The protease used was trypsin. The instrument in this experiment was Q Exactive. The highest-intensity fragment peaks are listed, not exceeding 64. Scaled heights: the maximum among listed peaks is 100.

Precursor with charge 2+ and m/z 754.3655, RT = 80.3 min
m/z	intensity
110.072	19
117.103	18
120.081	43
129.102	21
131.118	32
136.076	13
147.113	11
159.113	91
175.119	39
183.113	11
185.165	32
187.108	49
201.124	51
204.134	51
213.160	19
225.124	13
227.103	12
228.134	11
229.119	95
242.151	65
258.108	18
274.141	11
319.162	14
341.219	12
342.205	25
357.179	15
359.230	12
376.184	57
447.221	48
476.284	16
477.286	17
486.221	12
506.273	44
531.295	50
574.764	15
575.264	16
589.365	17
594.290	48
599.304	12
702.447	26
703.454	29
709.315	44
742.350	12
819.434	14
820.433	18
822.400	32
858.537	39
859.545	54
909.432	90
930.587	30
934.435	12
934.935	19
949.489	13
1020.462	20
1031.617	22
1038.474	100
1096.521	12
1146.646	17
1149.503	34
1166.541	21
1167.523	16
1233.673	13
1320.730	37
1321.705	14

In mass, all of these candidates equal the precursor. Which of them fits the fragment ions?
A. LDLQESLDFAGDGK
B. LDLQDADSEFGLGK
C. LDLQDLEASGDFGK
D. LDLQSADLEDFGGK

The answer is A, LDLQESLDFAGDGK.

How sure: firm
Peak labels: 1038.474 -> y10, 229.119 -> b2, 909.432 -> y9, 242.151 -> internal-LQ, 376.184 -> y4, 204.134 -> y2, 201.124 -> a2, 187.108 -> y2-NH3, 594.290 -> y6, 447.221 -> y5, 709.315 -> y7, 120.081 -> imm. F, 1149.503 -> y11-NH3, 822.400 -> y8, 342.205 -> b3, 129.102 -> y1-H2O, 1166.541 -> y11, 1020.462 -> y10-H2O, 258.108 -> internal-QE, 575.264 -> y11-H2O++ iso1, 357.179 -> internal-DLQ, 574.764 -> y11-H2O++, 319.162 -> y3, 599.304 -> b5, 486.221 -> internal-DLQE, 147.113 -> y1